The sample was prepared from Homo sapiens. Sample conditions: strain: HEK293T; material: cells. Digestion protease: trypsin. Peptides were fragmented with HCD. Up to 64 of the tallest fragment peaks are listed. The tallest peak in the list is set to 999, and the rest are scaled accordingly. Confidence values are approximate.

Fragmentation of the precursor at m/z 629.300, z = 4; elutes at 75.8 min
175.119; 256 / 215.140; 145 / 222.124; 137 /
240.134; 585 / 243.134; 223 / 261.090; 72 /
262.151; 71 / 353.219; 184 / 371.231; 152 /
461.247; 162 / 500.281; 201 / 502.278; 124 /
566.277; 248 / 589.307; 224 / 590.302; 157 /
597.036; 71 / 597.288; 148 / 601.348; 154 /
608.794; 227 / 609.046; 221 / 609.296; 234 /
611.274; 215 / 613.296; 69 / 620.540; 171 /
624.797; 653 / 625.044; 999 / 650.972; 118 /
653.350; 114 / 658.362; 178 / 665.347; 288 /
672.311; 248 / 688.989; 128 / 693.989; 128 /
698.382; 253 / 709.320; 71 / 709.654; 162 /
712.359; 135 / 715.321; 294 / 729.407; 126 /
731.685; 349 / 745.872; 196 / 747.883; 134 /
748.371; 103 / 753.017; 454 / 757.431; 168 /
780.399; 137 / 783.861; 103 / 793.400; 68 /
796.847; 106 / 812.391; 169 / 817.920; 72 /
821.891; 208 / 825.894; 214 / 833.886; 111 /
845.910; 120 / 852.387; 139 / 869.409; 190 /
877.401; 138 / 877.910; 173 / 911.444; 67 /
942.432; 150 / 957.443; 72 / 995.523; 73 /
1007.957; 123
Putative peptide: EKLEMEMEAARHEHQVMLM(ox)R, possible, 50%; alternatively EKLEMEMEAARHEHQVM(ox)LMR, possible, 50%
From protein: Non-POU domain-containing octamer-binding protein (NONO, Q15233)
Location: 294-313
Taxon: Homo sapiens
Matched peaks, assuming the first: 175.119 is y1; 215.140 is int(LE-CO); 240.134 is b2-H2O; 243.134 is int(LE); 261.090 is int(EM); 353.219 is b3-H2O; 371.231 is b3; 500.281 is b4; 502.278 is y4-CH4SO; 566.277 is y4; 597.036 is y19++++; 597.288 is y19++++ M+1; 601.348 is y5-CH4SO; 613.296 is b5-H2O; 624.797 is prec-H2O++++; 625.044 is prec-NH3++++; 665.347 is y5; 672.311 is y16+++; 693.989 is b17+++; 712.359 is y11++; 715.321 is y17+++; 729.407 is y6-CH4SO; 731.685 is b18+++; 747.883 is y12++; 753.017 is y18+++; 780.399 is y13-CH4SO++; 783.861 is b13-H2O++; 793.400 is y6; 812.391 is y13++; 852.387 is b14-H2O++; 869.409 is y14-NH3++; 877.910 is y14++; 942.432 is y15++; 1007.957 is y16++